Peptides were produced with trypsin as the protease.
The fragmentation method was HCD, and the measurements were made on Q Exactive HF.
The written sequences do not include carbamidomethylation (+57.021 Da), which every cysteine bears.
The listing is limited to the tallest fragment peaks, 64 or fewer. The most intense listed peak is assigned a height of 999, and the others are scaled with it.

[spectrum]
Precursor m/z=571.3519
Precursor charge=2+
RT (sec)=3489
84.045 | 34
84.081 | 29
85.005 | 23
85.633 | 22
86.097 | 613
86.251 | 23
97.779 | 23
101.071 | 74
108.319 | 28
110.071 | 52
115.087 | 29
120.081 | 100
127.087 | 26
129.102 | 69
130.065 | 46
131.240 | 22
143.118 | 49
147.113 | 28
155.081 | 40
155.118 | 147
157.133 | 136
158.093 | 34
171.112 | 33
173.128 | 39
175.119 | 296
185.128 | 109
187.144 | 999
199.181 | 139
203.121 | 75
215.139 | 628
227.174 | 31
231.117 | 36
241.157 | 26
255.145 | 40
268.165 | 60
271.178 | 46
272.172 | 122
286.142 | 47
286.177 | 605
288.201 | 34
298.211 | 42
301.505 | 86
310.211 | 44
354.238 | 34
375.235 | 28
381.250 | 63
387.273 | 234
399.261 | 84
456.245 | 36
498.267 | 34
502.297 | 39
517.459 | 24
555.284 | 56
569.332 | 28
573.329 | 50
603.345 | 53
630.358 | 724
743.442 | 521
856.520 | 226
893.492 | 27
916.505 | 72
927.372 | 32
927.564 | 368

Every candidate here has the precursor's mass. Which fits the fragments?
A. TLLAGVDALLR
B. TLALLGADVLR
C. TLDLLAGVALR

Answer: B
Matched b and y ions per candidate: 6 for A, 11 for B and 4 for C.

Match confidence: confident
Ion assignments: a2 187.144, y6 630.358, b2 215.139, immonium L/I 86.097, b3 286.177, y7 743.442, y9 927.564, y1 175.119, y3 387.273, y8 856.520, int. LL-28 199.181, int. LA-28 157.133, int. LA 185.128, b4 399.261, b4-18 381.250, b3-18 268.165, int. LG-28 143.118, int. ADV 286.142, y2-17 271.178, int. LAL 298.211, y4 502.297, y2 288.201, y1-17 158.093, int. LG 171.112, int. LL 227.174